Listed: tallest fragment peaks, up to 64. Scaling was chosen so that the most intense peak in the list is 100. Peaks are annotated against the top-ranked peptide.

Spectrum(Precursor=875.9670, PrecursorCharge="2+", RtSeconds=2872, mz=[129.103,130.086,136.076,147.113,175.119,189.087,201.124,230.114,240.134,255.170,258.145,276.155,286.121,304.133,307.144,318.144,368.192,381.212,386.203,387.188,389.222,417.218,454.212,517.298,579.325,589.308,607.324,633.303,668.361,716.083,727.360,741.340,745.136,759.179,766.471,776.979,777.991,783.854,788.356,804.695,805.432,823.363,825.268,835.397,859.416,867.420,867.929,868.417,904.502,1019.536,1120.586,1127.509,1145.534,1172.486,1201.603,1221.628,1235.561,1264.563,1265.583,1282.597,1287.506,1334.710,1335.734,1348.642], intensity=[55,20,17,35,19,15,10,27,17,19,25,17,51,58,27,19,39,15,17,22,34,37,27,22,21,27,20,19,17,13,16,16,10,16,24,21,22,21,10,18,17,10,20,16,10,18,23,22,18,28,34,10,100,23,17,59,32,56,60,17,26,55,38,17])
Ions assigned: 147.113 [y1+ +K] | 805.432 [y8+] | 904.502 [y9+ +V] | 1019.536 [y10+ +D] | 1120.586 [y11+ +T] | 1221.628 [y12+ +T] | 1334.710 [y13+ +L] | 304.133 [b3+ +MTA] | 417.218 [b4+ +I] | 129.103 [y1-H2O+] | 130.086 [y1-NH3+] | 286.121 [b3-H2O+] | 389.222 [a4+] | 240.134 [int GSI-H2O] | 258.145 [int GSI]
Proposed sequence: MTAILTTDVSDKAGSIK
Reliability: 50%
Close rivals: MTAILTTDVSDKAGSLK [50%]
Observed mass: 1749.919 Da

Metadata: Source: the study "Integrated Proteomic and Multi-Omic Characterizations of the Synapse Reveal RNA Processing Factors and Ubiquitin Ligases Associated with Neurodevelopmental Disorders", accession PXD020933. The study covers Homo sapiens and Mus musculus. Experimental condition: strain: hiPSC-derived induced neurons; material: induced neurons; time: 3 weeks; extract: postsynaptic density fraction. Enzyme used for proteolysis: trypsin. Acquired on Q Exactive with HCD.